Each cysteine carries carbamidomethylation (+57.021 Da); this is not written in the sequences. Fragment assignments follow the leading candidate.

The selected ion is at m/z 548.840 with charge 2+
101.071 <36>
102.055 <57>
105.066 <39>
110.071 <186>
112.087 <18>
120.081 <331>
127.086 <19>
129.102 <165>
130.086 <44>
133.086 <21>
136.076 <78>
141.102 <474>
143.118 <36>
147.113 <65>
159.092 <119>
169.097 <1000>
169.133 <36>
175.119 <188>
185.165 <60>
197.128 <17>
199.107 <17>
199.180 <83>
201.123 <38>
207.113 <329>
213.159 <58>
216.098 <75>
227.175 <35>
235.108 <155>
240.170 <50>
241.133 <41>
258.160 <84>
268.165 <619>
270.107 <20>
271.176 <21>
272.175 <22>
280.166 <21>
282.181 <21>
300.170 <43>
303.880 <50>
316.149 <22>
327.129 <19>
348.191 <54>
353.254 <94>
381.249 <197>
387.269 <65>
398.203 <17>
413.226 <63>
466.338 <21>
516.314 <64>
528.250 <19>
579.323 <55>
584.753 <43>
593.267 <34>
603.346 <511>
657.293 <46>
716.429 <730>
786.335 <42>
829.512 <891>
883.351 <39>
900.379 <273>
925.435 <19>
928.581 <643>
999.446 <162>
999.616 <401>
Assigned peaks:
m/z 175.119: y1 +R
m/z 387.269: y3 +VL
m/z 516.314: y4 +E
m/z 603.346: y5 +S
m/z 716.429: y6 +I
m/z 829.512: y7 +L
m/z 928.581: y8 +V
m/z 999.616: y9 +A
m/z 169.097: b2 +PA
m/z 268.165: b3 +V
m/z 381.249: b4 +L
m/z 271.176: y2-17
m/z 141.102: a2
m/z 240.170: a3
m/z 353.254: a4
m/z 185.165: internal-VL-28
m/z 199.180: internal-LI-28
m/z 201.123: internal-IS
m/z 213.159: internal-VL
m/z 227.175: internal-LI
m/z 316.149: internal-SEV
m/z 102.055: imm E
m/z 112.087: imm R-17
Sequence: PAVLISEVLR (high)
Modified residues: none | Chemical formula: C50H89N13O14 | Matched intensity: 68% | Bonds covered: 8 of 9 | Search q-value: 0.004 | Species: Homo sapiens | Precursor neutral mass: 1095.665 Da | Specificity: one end was not made by the enzyme | Order taken from the database: V8-L9

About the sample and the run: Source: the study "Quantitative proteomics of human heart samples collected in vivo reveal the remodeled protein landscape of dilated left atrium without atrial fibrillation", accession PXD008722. Source organism: Homo sapiens. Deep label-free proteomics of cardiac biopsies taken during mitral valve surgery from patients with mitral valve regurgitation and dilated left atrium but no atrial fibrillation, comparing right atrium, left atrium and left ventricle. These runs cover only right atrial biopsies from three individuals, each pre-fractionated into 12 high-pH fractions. The sample: material: right atrium biopsy; clinical group: mitral valve regurgitation; fraction: 10. The proteins had been digested by trypsin. The mass spectrometer used was Q Exactive, with HCD as the fragmentation method.